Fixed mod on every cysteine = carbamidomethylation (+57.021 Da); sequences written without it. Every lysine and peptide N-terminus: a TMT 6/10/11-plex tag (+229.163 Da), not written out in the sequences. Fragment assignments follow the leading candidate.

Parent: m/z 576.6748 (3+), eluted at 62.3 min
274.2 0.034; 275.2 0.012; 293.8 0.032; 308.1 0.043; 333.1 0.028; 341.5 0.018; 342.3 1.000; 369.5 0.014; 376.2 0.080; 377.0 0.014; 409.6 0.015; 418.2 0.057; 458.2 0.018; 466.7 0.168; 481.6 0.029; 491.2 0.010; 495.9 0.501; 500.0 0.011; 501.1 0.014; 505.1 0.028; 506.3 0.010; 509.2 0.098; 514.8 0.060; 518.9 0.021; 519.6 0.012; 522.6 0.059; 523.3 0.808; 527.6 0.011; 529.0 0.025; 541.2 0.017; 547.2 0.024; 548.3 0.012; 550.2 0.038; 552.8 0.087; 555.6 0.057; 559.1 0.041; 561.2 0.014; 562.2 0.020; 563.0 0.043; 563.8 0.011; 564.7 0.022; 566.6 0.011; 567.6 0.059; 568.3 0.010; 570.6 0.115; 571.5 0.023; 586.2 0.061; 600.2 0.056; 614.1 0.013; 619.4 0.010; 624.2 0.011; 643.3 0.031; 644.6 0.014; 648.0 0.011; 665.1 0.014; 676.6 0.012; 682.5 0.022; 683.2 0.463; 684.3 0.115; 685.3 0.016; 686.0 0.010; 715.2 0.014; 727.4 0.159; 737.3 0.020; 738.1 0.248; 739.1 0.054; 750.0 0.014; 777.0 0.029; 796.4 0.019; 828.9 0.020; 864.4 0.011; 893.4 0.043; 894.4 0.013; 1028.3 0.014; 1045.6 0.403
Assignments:
ion	m/z
y1+	376.2
y3+	586.2
y4+	683.2
y4++	342.3
y6+	893.4
y7++	495.9
y8++	552.8
b5+	738.1
b6++	418.2
b7++	466.7
b8+	1045.6
b8++	523.3
precursor-H2O+++	570.6
y1+ isotope	377.0
y4+ isotope	684.3
b5+ isotope	739.1
y6+ isotope	894.4
Candidate: GSSYNPPLPPLK (very strong, 99%)
PTMs: only the fixed ones | Formula: C75[13C]8H132N16[15N]2O21 | Calculated monoisotopic mass: 1727.0024 Da | Precursor mass error: +0.1 ppm | Backbone bonds with an ion: 7 of 11 | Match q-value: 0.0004 | Organism: Mus musculus | Residues whose order the peaks leave open: G1-Y4, P10-L11

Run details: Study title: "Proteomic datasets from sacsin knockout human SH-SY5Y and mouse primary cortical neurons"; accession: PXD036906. Species of origin: Mus musculus. Peptides were generated by digestion with trypsin. Fragmentation was done with CID. Fragment tolerance: 0.5 m/z.